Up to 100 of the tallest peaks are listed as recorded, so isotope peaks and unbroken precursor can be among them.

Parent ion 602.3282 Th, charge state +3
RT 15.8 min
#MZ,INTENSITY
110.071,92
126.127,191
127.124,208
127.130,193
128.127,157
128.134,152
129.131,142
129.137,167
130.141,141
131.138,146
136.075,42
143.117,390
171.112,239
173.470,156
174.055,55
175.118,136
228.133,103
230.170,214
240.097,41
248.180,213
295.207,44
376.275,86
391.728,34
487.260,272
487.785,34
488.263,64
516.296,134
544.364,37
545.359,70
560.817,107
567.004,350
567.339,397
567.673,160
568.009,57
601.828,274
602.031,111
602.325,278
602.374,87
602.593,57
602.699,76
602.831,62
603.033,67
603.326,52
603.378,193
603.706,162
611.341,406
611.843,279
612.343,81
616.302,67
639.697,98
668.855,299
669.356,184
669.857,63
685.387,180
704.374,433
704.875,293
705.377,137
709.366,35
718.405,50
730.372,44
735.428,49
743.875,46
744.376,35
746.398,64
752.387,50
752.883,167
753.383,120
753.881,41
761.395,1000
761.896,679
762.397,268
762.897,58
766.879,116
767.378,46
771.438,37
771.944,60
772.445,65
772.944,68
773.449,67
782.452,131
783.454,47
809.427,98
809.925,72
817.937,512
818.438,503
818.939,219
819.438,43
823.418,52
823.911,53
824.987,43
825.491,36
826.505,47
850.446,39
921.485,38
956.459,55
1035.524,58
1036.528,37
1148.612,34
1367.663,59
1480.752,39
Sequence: AVINADTFK(tmt)EPSQR (0.99)
PTMs: a TMT 6/10/11-plex tag on K9
Matched intensity: 65%
Cleavages seen: 9 of 13
Protein match: 60S ribosomal protein L27 (CTHT_0002720, G0RZE9)
Protein's organism: Chaetomium thermophilum
Observed mass: 1803.963 Da
Stretches of unproven order: A1-V2, F8-K9, P11-Q13
Fragment assignments: 175.118 [y1] | 487.260 [y4] | 616.302 [y5] | 560.817 [y7++] | 611.341 [y8++] | 668.855 [y9++] | 704.374 [y10++] | 761.395 [y11++] | 817.937 [y12++] | 171.112 [b2] | 752.387 [y11-H2O++] | 752.883 [y11-NH3++] | 809.427 [y12-NH3++] | 143.117 [a2] | 602.325 [prec+++] | 228.133 [internal-IN] | 230.170 [cleaved tag] | 126.127 [reporter] | 127.124 [reporter] | 127.130 [reporter] | 128.127 [reporter] | 128.134 [reporter] | 129.131 [reporter] | 129.137 [reporter] | 130.141 [reporter] | 131.138 [reporter] | 488.263 [y4 iso1] | 611.843 [y8++ iso1] | 612.343 [y8++ iso2] | 669.356 [y9++ iso1] | 669.857 [y9++ iso2] | 704.875 [y10++ iso1] | 705.377 [y10++ iso2] | 753.383 [y11-NH3++ iso1] | 753.881 [y11-NH3++ iso2] | 761.896 [y11++ iso1] | 762.397 [y11++ iso2] | 762.897 [y11++ iso3] | 809.925 [y12-NH3++ iso1] | 818.438 [y12++ iso1] | 818.939 [y12++ iso2] | 819.438 [y12++ iso3]

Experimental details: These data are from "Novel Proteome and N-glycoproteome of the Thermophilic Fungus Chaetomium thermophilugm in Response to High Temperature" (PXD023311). Sample: Thermochaetoides thermophila. Conditions of this sample: strain: CGMCC 3.17990; material: mycelium; medium: CCM medium; time: 3 days growth; temperature: 30, 50 and 55 °C mixed in one TMT set; fraction: 16. Protein digestion was performed with trypsin. Recorded with HCD fragmentation (instrument: Q Exactive Plus).